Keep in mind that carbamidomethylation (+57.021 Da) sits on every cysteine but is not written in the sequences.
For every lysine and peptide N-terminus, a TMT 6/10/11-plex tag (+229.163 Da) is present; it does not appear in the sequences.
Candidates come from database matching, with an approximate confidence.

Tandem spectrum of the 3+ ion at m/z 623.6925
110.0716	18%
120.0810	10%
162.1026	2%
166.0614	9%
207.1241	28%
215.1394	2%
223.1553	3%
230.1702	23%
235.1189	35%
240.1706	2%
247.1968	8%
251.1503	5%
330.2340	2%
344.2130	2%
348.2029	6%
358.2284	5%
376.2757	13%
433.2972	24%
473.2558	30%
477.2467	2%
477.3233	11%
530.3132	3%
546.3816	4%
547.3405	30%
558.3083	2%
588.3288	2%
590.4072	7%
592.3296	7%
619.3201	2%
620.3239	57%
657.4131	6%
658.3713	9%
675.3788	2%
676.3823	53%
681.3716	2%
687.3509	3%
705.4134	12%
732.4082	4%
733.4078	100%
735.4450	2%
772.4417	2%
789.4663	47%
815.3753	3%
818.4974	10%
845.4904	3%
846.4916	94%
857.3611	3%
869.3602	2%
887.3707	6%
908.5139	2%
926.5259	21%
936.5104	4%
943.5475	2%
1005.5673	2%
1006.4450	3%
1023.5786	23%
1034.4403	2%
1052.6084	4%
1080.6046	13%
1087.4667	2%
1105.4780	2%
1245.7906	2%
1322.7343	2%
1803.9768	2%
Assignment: QDFLLPHLENGK
Confidence in the match: 99%
PTMs: only the fixed ones; Molecular formula: C80[13C]8H139N19[15N]2O23; Theoretical neutral mass: 1868.0562 Da; Cleavages seen: 11 of 11; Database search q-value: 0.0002; Neutral mass: 1868.056 Da; Residues whose order the peaks leave open: none
Peak labels:
| m/z | ion |
|---|---|
| 376.2757 | y1 |
| 433.2972 | y2 |
| 547.3405 | y3 |
| 676.3823 | y4 |
| 789.4663 | y5 |
| 926.5259 | y6 |
| 1023.5786 | y7 |
| 358.2284 | b1 |
| 473.2558 | b2 |
| 620.3239 | b3 |
| 733.4078 | b4 |
| 846.4916 | b5 |
| 943.5475 | b6 |
| 1080.6046 | b7 |
| 1322.7343 | b9 |
| 530.3132 | y3-NH3 |
| 658.3713 | y4-H2O |
| 772.4417 | y5-NH3 |
| 908.5139 | y6-H2O |
| 1005.5673 | y7-H2O |
| 330.2340 | a1 |
| 592.3296 | a3 |
| 705.4134 | a4 |
| 818.4974 | a5 |
| 1052.6084 | a7 |
| 207.1241 | int PH-CO |
| 223.1553 | int HL-CO |
| 235.1189 | int PH |
| 251.1503 | int HL |
| 348.2029 | int LPH |
| 477.2467 | int PHLE |
| 110.0716 | Imm-H |
| 120.0810 | Imm-F |
| 230.1702 | cleaved tag |

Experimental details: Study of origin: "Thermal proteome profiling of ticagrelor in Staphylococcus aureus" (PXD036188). Taxonomy: Staphylococcus aureus. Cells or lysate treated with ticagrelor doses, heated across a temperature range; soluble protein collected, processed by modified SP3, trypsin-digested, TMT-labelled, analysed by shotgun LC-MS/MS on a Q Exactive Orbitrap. Sample conditions: tmt mix: ticagrelor doses and temperatures (2D thermal proteome profiling). Cleavage enzyme: trypsin. Tandem mass spectra were obtained on Q Exactive.